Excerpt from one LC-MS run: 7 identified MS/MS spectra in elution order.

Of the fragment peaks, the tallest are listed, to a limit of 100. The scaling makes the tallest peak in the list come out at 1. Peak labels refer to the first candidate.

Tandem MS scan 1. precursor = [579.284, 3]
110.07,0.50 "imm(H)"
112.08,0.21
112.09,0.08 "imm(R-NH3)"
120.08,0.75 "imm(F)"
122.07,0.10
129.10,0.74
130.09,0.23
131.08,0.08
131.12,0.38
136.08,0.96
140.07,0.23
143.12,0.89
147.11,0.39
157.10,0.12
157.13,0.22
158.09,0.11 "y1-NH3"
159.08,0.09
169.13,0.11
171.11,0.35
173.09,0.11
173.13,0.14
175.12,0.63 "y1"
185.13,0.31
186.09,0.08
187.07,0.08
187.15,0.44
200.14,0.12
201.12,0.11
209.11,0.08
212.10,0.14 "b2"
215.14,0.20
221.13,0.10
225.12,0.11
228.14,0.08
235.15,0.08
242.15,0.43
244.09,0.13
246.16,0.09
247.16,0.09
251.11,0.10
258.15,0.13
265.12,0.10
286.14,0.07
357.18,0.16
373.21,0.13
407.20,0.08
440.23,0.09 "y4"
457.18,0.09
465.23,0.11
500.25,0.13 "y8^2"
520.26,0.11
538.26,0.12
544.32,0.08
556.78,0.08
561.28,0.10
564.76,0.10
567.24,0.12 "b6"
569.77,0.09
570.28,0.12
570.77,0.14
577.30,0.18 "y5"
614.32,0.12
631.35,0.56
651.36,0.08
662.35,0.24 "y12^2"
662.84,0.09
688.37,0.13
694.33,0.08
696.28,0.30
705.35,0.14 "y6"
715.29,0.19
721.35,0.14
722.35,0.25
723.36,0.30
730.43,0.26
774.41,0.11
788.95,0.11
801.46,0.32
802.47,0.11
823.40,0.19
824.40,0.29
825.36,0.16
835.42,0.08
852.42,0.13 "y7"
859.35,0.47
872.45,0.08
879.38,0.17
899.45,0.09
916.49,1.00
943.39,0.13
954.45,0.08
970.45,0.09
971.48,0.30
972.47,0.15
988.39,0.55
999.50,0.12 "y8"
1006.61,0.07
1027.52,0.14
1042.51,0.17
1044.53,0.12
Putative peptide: NPNSPGGLFFQHAGHR - 99%
Molecular formula: C77H110N26O21; Calculated monoisotopic mass: 1734.8339 Da; Matched intensity: 16%; Cleavages seen: 9 of 15; Precursor neutral mass: 1734.830 Da; Order not shown by the fragments: N1-P2, N3-S4, P5-G6, G7-L8, A13-H15
Another precursor seems to contribute: LQDAVSQGLAR (2+, m/z 579.32): b2 242.15, y2 246.16, b3 357.18, y5 544.32, b6 614.32, y6 631.35, y7 730.43, y8 801.46, y9 916.49

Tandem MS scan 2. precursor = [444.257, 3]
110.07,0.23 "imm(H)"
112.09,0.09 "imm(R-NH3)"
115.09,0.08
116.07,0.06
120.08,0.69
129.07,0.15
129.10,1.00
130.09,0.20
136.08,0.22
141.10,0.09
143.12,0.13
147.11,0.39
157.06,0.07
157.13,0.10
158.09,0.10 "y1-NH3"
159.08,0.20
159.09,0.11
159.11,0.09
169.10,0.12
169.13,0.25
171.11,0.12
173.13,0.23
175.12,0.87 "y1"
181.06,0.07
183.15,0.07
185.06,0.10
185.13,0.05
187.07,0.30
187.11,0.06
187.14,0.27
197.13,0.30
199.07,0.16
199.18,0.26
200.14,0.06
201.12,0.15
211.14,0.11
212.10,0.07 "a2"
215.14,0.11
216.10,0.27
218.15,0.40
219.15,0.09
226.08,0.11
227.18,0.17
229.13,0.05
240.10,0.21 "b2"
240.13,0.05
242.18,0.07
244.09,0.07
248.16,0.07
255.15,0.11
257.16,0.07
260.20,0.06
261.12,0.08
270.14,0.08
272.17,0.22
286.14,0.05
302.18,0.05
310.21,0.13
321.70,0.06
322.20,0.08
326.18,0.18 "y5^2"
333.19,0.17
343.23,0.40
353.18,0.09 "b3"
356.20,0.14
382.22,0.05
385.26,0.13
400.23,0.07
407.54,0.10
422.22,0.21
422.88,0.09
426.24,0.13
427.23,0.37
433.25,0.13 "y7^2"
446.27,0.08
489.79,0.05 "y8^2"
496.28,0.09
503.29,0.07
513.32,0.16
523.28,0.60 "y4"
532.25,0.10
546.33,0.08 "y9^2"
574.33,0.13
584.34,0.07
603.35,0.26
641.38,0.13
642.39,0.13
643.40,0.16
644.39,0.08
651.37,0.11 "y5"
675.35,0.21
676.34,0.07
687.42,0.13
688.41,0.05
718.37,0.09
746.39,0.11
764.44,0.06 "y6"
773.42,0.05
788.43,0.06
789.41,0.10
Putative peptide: (-17.03)-QQLLTLKPNHR - 98%
Molecular formula: C59H99N19O16; Calculated monoisotopic mass: 1329.7517 Da; Matched intensity: 18%; Cleavages seen: 7 of 10; Precursor neutral mass: 1329.749 Da; Order not shown by the fragments: Q1-Q2, P8-H10

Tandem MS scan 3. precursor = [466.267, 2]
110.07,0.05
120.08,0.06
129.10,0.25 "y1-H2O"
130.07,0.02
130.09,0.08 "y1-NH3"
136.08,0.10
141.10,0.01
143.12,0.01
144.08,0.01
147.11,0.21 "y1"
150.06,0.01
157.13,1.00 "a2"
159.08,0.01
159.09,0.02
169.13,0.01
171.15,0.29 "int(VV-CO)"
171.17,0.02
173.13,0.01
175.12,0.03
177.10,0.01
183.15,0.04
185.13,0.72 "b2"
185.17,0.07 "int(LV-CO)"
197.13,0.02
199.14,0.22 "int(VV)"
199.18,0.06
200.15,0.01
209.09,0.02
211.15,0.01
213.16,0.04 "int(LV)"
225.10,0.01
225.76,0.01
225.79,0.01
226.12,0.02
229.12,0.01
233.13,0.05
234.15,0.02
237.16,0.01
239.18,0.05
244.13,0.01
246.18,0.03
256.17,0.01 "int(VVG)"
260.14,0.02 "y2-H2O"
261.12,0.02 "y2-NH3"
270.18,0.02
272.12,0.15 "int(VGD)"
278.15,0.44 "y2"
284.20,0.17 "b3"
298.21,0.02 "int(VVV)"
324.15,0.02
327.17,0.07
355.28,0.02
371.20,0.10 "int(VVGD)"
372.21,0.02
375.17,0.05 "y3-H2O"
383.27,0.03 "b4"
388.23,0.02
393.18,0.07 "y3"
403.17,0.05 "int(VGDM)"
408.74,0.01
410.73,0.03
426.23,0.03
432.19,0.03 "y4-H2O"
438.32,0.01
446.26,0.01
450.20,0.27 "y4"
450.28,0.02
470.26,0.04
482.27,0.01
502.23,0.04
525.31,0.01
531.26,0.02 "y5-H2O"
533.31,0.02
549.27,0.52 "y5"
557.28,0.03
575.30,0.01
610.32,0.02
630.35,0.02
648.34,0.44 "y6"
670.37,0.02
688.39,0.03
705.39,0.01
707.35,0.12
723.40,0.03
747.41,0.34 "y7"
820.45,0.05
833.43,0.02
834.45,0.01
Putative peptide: ALVVVGDMK - 99%
Molecular formula: C41H74N10O12S; Calculated monoisotopic mass: 930.5208 Da; Matched intensity: 78%; Cleavages seen: 7 of 8; Precursor neutral mass: 930.519 Da; Order not shown by the fragments: A1-L2

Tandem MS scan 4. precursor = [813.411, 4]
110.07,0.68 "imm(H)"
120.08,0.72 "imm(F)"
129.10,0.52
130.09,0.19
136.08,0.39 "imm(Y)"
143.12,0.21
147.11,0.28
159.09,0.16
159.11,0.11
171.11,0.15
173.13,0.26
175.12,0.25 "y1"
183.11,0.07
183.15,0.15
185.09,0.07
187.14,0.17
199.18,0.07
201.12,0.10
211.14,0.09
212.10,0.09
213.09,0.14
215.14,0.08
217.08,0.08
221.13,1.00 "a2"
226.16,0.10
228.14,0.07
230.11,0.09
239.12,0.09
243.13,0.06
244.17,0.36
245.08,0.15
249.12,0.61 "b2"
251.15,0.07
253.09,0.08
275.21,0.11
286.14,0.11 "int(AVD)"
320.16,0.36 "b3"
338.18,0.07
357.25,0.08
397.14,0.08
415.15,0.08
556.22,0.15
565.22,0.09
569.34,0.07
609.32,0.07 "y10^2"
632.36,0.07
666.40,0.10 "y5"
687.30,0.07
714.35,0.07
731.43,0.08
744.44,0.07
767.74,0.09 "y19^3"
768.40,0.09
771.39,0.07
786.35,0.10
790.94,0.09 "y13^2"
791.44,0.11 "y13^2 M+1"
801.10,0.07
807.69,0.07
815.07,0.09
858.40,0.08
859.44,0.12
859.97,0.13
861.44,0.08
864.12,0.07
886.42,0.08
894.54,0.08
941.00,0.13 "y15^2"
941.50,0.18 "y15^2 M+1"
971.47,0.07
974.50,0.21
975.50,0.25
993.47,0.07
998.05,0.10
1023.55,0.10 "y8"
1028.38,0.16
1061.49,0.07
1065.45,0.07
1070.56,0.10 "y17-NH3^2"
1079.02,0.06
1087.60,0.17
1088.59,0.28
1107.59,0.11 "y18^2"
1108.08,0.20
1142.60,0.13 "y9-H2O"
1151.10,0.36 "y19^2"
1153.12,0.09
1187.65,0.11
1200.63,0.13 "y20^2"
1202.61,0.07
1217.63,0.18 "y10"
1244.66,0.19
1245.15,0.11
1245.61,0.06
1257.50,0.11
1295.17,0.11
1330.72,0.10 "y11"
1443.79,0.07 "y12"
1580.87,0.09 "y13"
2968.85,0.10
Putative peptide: TFAVDETSVSGYIYHHLLGHEVEHQIIR - 90%
Molecular formula: C147H220N40O44; Calculated monoisotopic mass: 3249.6207 Da; Matched intensity: 41%; Cleavages seen: 13 of 27; Precursor neutral mass: 3249.615 Da; Order not shown by the fragments: T1-F2, V4-S8, G11-I13, Y14-H15, G19-H20, E21-E23, H24-I27

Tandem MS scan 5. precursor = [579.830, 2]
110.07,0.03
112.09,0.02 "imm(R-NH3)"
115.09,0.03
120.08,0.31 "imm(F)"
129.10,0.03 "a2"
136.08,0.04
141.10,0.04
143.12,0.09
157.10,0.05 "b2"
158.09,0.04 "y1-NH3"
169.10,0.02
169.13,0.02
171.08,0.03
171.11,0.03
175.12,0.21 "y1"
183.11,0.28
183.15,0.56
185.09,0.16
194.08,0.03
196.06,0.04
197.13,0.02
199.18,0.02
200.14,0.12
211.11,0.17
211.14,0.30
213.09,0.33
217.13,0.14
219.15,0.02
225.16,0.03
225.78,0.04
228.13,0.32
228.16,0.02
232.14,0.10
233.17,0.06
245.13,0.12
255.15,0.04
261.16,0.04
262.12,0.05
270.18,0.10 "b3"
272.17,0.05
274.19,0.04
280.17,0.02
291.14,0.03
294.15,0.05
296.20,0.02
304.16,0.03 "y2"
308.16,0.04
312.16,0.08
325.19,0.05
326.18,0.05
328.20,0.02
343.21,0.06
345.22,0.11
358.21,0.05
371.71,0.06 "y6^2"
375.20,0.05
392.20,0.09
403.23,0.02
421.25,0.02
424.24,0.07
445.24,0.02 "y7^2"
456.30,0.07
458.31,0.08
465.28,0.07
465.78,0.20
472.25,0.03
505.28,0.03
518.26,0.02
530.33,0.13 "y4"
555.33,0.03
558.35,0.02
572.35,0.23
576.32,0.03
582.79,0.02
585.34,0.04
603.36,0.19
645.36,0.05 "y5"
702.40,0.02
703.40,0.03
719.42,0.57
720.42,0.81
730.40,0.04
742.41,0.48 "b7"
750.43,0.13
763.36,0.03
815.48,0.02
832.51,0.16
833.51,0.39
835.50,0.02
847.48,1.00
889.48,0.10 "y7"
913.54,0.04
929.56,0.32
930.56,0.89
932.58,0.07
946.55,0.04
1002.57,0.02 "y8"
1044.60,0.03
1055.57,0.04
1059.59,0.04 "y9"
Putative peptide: VGLFPDILER - 90%
Molecular formula: C54H87N13O15; Calculated monoisotopic mass: 1157.6445 Da; Matched intensity: 14%; Cleavages seen: 9 of 9; Precursor neutral mass: 1157.645 Da; Order not shown by the fragments: none

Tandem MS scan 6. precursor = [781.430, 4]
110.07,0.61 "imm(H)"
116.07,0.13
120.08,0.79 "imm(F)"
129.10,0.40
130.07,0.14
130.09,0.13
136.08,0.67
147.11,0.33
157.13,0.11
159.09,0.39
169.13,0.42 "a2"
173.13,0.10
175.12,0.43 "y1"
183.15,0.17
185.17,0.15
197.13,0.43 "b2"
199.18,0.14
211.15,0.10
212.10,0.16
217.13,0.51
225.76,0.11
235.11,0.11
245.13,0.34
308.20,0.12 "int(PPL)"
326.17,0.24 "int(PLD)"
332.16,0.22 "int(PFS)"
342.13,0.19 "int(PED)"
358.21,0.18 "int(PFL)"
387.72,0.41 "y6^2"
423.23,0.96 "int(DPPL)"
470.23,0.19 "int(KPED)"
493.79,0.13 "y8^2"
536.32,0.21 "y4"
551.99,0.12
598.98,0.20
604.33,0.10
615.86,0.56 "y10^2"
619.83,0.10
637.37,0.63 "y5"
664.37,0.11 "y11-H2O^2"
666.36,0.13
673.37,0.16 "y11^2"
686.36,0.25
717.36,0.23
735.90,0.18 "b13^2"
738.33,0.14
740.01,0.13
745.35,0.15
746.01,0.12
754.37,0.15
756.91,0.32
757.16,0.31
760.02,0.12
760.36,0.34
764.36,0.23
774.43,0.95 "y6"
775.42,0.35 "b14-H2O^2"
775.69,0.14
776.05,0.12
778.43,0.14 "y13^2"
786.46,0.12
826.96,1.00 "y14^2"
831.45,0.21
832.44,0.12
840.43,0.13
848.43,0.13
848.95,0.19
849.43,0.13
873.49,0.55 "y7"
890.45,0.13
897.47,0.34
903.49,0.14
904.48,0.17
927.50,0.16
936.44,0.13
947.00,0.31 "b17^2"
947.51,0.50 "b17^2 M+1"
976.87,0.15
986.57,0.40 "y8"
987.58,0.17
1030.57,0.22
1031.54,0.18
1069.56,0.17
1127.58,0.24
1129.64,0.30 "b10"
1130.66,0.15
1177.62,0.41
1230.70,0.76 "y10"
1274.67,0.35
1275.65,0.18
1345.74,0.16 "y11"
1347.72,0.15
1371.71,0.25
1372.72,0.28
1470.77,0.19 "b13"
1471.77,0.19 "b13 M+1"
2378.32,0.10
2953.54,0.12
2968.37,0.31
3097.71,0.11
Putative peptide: VPFSAFRPVKPEDPPLDPFLVHTFTIR - 90%
Molecular formula: C150H224N36O37; Calculated monoisotopic mass: 3121.6753 Da; Matched intensity: 49%; Cleavages seen: 12 of 26; Precursor neutral mass: 3121.691 Da; Order not shown by the fragments: V1-P2, F3-K10, P11-D13, P15-L16, P18-F19, F24-I26

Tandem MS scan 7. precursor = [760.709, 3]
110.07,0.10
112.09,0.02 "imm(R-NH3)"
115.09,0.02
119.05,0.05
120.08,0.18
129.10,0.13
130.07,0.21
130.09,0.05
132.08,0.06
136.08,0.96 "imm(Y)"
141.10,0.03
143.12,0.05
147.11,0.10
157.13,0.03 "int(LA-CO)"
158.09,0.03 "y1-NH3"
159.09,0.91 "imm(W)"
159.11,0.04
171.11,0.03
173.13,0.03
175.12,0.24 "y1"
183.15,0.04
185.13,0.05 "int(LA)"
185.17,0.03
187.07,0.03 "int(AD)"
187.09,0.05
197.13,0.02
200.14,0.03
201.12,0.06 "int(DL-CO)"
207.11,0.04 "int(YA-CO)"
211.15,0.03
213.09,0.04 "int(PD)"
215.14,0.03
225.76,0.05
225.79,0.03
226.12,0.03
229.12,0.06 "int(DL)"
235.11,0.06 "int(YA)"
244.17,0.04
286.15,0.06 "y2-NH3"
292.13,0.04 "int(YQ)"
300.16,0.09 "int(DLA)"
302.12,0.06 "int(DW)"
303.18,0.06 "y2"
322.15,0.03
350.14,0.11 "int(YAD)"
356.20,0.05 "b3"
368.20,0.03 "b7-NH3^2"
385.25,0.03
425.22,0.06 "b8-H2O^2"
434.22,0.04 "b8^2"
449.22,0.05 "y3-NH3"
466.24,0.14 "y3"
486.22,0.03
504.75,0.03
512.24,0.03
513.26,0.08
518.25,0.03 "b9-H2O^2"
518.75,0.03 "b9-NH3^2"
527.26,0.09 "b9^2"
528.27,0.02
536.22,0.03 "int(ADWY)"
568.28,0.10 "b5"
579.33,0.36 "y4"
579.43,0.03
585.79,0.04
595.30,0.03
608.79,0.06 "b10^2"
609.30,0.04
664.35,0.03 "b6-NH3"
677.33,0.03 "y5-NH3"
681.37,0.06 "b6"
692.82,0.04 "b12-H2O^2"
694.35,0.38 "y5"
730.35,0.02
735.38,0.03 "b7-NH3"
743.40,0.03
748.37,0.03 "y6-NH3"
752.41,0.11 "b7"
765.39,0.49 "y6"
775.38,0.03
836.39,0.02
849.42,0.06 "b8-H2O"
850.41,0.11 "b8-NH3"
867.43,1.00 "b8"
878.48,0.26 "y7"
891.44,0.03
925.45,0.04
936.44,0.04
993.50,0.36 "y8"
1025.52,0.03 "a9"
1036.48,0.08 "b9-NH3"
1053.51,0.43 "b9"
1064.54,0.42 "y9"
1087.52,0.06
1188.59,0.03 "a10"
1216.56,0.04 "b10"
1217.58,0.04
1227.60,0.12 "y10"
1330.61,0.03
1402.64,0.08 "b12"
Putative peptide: QARPDLADWYADLADLYQR - 99%
Molecular formula: C102H150N28O32; Calculated monoisotopic mass: 2279.0971 Da; Matched intensity: 79%; Cleavages seen: 15 of 18; Precursor neutral mass: 2279.105 Da; Order not shown by the fragments: Q1-R3, P4-D5

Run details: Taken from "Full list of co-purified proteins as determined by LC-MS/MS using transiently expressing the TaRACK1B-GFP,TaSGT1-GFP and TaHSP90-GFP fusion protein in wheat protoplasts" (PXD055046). The sample analysed here came from Triticum aestivum. GFP-tagged wheat proteins TaRACK1B, TaSGT1 and TaHSP90 were transiently expressed in wheat protoplasts and immunoprecipitated to identify their co-purifying interacting proteins by LC-MS/MS. Each run holds the pull-down of one bait protein. Experimental condition: material: protoplasts; genotype: transient expression of TaSGT1-GFP; treatment: bait TaSGT1-GFP; time: 16 h after transfection; extract: immunoprecipitation eluate. The digest was prepared with trypsin. The experiment used HCD for fragmentation.